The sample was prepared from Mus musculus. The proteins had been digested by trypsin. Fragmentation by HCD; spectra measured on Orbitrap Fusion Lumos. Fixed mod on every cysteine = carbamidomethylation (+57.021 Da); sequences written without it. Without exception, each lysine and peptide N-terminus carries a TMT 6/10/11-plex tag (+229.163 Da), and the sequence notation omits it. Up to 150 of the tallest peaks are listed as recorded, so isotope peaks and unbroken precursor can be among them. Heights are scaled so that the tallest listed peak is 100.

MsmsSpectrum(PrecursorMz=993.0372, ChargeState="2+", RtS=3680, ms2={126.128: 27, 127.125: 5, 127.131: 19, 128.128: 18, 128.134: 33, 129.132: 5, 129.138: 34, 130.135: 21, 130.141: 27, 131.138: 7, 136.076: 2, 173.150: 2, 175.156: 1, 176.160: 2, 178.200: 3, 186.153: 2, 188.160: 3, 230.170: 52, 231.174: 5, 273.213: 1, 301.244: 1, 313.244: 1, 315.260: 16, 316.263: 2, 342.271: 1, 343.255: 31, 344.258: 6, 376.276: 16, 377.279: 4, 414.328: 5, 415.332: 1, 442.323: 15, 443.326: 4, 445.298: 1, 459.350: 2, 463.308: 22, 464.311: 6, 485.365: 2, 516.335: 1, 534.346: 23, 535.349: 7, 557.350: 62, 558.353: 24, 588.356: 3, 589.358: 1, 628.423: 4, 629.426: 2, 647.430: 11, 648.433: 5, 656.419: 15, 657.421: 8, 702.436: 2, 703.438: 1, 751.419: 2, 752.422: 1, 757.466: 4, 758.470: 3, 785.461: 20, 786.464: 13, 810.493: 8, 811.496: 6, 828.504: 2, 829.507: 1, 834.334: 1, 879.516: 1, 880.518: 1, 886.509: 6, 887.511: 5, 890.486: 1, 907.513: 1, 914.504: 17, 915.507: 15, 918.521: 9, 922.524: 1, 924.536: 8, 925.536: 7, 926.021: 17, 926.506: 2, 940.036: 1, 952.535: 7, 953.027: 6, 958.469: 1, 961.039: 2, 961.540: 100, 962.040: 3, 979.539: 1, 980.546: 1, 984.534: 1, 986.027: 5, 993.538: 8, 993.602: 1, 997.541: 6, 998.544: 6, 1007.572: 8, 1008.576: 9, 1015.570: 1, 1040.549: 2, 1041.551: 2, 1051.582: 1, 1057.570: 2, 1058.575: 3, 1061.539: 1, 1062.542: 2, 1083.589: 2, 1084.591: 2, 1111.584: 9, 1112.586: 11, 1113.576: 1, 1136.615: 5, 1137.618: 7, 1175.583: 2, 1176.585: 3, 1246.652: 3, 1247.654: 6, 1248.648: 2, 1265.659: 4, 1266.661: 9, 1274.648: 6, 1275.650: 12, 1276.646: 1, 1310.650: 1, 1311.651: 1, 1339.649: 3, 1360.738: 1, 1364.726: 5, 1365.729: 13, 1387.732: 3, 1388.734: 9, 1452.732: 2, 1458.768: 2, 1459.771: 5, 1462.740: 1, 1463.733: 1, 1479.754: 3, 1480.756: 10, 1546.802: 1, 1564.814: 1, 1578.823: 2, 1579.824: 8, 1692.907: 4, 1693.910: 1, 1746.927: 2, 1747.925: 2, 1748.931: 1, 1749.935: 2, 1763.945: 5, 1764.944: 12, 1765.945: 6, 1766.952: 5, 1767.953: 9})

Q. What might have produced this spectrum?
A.
1) LVDVEEM[Oxidation]NYLASK (secure, 99%)

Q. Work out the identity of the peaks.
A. tag reporter at 126.128; tag reporter at 127.125; tag reporter at 127.131; tag reporter at 128.128; tag reporter at 128.134; tag reporter at 129.132; tag reporter at 129.138; tag reporter at 130.135; tag reporter at 130.141; tag reporter at 131.138; imm Y at 136.076; intact tag at 230.170; intact tag iso1 at 231.174; a1 at 315.260; a1 iso1 at 316.263; b1 at 343.255; b1 iso1 at 344.258; y1 at 376.276; y1 iso1 at 377.279; a2 at 414.328; a2 iso1 at 415.332; b2 at 442.323; b2 iso1 at 443.326; y2-H2O at 445.298; y2 at 463.308; y2 iso1 at 464.311; y3-H2O at 516.335; y3 at 534.346; y3 iso1 at 535.349; b3 at 557.350; b3 iso1 at 558.353; a4 at 628.423; a4 iso1 at 629.426; y4 at 647.430; y4 iso1 at 648.433; b4 at 656.419; b4 iso1 at 657.421; a5 at 757.466; a5 iso1 at 758.470; b5 at 785.461; b5 iso1 at 786.464; y5 at 810.493; y5 iso1 at 811.496; a6 at 886.509; a6 iso1 at 887.511; y6-NH3 at 907.513; b6 at 914.504; b6 iso1 at 915.507; y6 at 924.536; y6 iso1 at 925.536; precursor-CH4SO^2 at 961.039; precursor-NH3^2 at 984.534; b7-CH4SO at 997.541; b7-CH4SO iso1 at 998.544; y7-CH4SO at 1007.572; y7-CH4SO iso1 at 1008.576; b7 at 1061.539; b7 iso1 at 1062.542; b8-CH4SO at 1111.584; b8-CH4SO iso1 at 1112.586; y8-CH4SO at 1136.615; b8 at 1175.583; b8 iso1 at 1176.585; y9-CH4SO at 1265.659; b9-CH4SO at 1274.648; y9-H2O at 1311.651; y10-CH4SO at 1364.726; b10-CH4SO at 1387.732; b11-CH4SO at 1458.768; y11-CH4SO at 1479.754; y12-CH4SO at 1578.823

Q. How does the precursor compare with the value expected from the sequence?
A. The theoretical value, m/z 993.0369, yields a relative error of +0.3 ppm.

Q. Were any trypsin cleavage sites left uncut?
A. No missed cleavages.

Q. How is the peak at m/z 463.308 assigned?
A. The signal at m/z 463.308 corresponds to y2, namely the last 2 residues (SK), charge 1+.